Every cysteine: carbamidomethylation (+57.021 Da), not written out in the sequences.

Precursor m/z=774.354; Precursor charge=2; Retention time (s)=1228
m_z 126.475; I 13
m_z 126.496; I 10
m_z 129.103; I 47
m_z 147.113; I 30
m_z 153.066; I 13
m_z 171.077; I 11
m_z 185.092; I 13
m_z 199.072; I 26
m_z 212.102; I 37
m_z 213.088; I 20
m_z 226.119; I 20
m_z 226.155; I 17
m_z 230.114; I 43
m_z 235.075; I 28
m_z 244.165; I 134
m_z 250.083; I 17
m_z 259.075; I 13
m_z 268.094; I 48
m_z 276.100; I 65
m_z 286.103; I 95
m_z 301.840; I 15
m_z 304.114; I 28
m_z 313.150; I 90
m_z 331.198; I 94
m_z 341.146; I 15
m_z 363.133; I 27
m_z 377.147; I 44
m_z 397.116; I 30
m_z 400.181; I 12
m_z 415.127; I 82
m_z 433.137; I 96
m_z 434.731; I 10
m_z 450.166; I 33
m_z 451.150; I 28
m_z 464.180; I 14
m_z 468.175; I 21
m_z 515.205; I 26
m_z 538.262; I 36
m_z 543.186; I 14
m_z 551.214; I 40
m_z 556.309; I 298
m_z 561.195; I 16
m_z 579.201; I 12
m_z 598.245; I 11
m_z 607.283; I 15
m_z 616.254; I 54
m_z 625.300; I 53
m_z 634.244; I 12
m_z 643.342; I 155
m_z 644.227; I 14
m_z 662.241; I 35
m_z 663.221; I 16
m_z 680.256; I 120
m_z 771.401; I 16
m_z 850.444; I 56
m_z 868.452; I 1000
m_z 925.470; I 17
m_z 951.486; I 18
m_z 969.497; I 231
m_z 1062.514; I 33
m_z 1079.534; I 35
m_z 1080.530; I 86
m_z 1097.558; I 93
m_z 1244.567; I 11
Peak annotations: y1-H2O 129.10; y1 147.11; internal SP 185.09; b2-H2O 199.07; internal QT-H2O 212.10; internal PQ 226.12; y2-H2O 226.16; internal QT 230.11; internal SM(ox) 235.08; y2 244.17; internal M(ox)Q 276.10; b3-H2O 286.10; b3 304.11; internal PQS 313.15; y3 331.20; internal SM(ox)Q 363.13; internal M(ox)QT 377.15; internal SPQS 400.18; b4-H2O 433.14; y8++ 434.73; internal SSM(ox)Q 450.17; b4 451.15; internal SM(ox)QT 464.18; internal PQSPQ 538.26; y5 556.31; b5-H2O 561.20; b6-CH4SO 616.25; y6 643.34; b6-H2O 662.24; b6 680.26; y7 771.40; y8-H2O 850.44; y8 868.45; y9-H2O 951.49; y9 969.50; y10-NH3 1080.53; y10 1097.56
Leading candidate: (ac)-SSSM(ox)QTPQSPQSPK
Est. probability: 99%
Chemical formula: C62H102N18O26S
Intensity explained: 84%
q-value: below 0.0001
From protein: S-adenosyl-L-methionine-dependent methyltransferase (SMACR_12884, A0A8S8ZBU3)
Protein positions: 2-15
Protein's organism: Sordaria macrospora
Measured neutral mass: 1546.693 Da
Residues whose order the peaks leave open: S1-S3, P10-Q11

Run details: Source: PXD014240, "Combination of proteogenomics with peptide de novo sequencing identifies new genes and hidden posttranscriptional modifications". The sample was sourced from Sordaria macrospora. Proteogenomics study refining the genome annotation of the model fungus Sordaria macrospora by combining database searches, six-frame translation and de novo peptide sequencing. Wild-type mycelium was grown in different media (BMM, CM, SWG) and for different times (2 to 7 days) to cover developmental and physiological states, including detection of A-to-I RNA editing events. Recorded for this sample: strain: R19027 (wild type); genotype: wild type; genome: PRJNA391581; material: mycelium; time: 7 days; medium: BMM liquid medium; method: trypsin digestion, pH 8. Proteins were cut into peptides with trypsin.